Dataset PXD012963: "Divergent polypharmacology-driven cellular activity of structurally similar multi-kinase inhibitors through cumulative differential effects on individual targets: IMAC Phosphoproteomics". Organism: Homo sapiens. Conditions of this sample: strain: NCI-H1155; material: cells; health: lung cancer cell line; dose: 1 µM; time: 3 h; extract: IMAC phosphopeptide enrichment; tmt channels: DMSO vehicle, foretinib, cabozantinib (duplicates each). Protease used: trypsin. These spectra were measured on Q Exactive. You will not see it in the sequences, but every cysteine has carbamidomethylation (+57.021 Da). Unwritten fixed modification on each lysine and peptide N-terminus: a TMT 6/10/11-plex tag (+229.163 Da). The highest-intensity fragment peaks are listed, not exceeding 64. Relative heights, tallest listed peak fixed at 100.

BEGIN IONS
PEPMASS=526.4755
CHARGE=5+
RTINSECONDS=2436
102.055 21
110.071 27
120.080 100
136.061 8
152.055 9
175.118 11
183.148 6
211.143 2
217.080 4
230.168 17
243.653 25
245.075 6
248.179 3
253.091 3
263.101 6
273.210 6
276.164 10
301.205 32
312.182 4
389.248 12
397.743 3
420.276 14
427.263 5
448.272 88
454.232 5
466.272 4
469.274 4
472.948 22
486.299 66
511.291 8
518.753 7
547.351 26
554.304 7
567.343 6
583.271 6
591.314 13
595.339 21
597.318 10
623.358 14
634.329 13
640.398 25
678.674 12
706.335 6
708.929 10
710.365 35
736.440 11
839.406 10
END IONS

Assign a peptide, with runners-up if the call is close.
AFFDEEEDHWKLHPITR
Posterior probability: 0.99

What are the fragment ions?
immonium E at 102.055, immonium H at 110.071, immonium F at 120.080, y1 at 175.118, internal PI-CO at 183.148, internal PI at 211.143, internal DE-CO at 217.080, whole tag at 230.168, y4^2 at 243.653, internal DE at 245.075, internal DH at 253.091, internal FD at 263.101, a1 at 273.210, y2 at 276.164, b1 at 301.205, y5^2 at 312.182, y3 at 389.248, a2 at 420.276, y8^3 at 427.263, b2 at 448.272, y4-NH3 at 469.274, y9^3 at 472.948, y4 at 486.299, y10^3 at 511.291, y7^2 at 547.351, y11^3 at 554.304, a3 at 567.343, b3 at 595.339, y12^3 at 597.318, y5 at 623.358, y14^3 at 678.674, b4 at 710.365, y6 at 736.440, b5 at 839.406